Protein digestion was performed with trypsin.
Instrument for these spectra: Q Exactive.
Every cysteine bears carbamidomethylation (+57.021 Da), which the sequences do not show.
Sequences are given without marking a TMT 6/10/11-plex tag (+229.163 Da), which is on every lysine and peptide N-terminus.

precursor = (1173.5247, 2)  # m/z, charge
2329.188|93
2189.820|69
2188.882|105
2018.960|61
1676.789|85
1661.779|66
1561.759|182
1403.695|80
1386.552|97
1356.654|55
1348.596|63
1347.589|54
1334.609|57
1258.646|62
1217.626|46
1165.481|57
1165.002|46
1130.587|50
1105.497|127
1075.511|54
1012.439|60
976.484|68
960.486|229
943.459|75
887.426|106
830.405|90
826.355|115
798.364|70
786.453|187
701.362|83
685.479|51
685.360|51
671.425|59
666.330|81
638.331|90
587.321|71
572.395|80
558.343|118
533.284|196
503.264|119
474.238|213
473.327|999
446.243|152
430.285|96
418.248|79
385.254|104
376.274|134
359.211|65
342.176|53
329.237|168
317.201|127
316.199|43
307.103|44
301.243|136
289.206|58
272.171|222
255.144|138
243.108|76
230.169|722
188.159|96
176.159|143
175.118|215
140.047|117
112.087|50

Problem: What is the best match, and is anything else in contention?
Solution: SQ[Deamidated]GYCWCVDQFGNEIPR
Posterior probability: 99%

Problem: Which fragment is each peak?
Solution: 175.118 (y1); 272.171 (y2); 385.254 (y3); 685.360 (y6); 960.486 (y8); 1075.511 (y9); 1334.609 (y11); 317.201 (b1); 446.243 (b2); 503.264 (b3); 666.330 (b4); 826.355 (b5); 1012.439 (b6); 1386.552 (b9); 255.144 (y2-NH3); 943.459 (y8-NH3); 289.206 (a1); 418.248 (a2); 638.331 (a4); 798.364 (a5); 1165.002 (precursor-NH3 2+); 112.087 (imm(R-NH3)); 230.169 (whole tag)